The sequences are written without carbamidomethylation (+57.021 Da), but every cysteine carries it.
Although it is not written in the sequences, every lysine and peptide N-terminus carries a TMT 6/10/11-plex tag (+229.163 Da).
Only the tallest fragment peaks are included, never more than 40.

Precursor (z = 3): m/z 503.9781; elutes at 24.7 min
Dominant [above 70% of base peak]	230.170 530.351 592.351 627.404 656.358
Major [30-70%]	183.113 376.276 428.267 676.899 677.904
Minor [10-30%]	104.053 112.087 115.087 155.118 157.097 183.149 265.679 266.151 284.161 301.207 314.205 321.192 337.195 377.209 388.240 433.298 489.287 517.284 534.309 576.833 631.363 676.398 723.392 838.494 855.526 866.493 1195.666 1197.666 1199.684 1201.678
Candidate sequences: {"ASERPLPPGK": "near certain"}
Molecular formula: C62[13C]8H118N16[15N]2O18
Calculated monoisotopic mass: 1508.9081 Da
Share of listed intensity explained: 55%
Bonds covered: 8 of 9
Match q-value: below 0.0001
Source protein: Titin (Ttn, A2ASS6)
Position in protein: 23834-23843
Taxon: Mus musculus
Measured neutral mass: 1508.912 Da
Identified fragments: imm(R-NH3) 112.087, cleaved tag 230.170, y3^2 265.679, b1 301.207, y4^2 314.205, b4^2 337.195, y1 376.276, b5-NH3^2 377.209, b2 388.240, y2 433.298, a3 489.287, b3 517.284, y3 530.351, y4 627.404, b4-NH3 656.358, b6-NH3 866.493

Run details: Sample origin: Mus musculus. Conditions of this sample: material: skeletal muscle. Protease: trypsin. Spectra were acquired on Q Exactive HF.